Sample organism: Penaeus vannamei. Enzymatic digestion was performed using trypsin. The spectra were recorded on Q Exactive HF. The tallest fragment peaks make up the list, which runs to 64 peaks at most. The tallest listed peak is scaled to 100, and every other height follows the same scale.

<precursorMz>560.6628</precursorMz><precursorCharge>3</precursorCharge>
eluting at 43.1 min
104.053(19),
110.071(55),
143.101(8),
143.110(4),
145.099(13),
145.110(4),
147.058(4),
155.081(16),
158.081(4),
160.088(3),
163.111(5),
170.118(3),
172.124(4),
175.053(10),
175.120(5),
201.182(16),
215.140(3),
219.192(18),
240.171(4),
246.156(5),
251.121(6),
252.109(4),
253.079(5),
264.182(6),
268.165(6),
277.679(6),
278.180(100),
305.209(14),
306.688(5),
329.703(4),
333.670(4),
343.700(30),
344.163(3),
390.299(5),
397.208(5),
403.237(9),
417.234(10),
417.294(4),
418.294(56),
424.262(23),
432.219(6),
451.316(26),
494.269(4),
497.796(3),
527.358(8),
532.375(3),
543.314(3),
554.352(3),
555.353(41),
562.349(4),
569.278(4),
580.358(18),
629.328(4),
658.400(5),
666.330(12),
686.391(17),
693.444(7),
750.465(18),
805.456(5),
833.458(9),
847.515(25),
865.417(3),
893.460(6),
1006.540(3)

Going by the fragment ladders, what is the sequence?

The precursor at m/z 560.6628, charge 3+, has a neutral mass of 1678.967 Da.

y ions in order from the C-terminus, measured from water plus a proton (19.018):
y1 451.316: +432.298 = K(+304.21)
y2 580.358: +129.042 = E
y3 693.444: +113.086 = L/I
y4 750.465: +57.021 = G
y5 847.515: +97.050 = P
Step from the last y ion to MH+: 832.46 = an open gap

From the N-terminus, the b series, with one proton (1.007) as its origin:
b1 418.294: +417.287 = L/I with the terminal +304.21
b2 555.353: +137.059 = H
b3 686.391: +131.038 = M
b4 833.458: +147.067 = F

Matched peptide: [iTRAQ8plex]-IHMFPGLEK[iTRAQ8plex]. Calculated mass: 1678.969 Da. The mass differences alone cannot distinguish L from I.

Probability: 99%
Ions assigned:
278.18 b2 2+
418.29 b1
110.07 imm. H
555.35 b2
343.70 b3 2+
451.32 y1
847.52 y5
424.26 y5 2+
104.05 imm. M
750.47 y4
580.36 y2
686.39 b3
155.08 int PG
305.21 whole tag
417.23 b4 2+
833.46 b4
527.36 a2
693.44 y3
268.17 int PGL
658.40 a3
390.30 a1
397.21 int PGLE
494.27 b6 2+
562.35 y2-H2O
497.80 y6 2+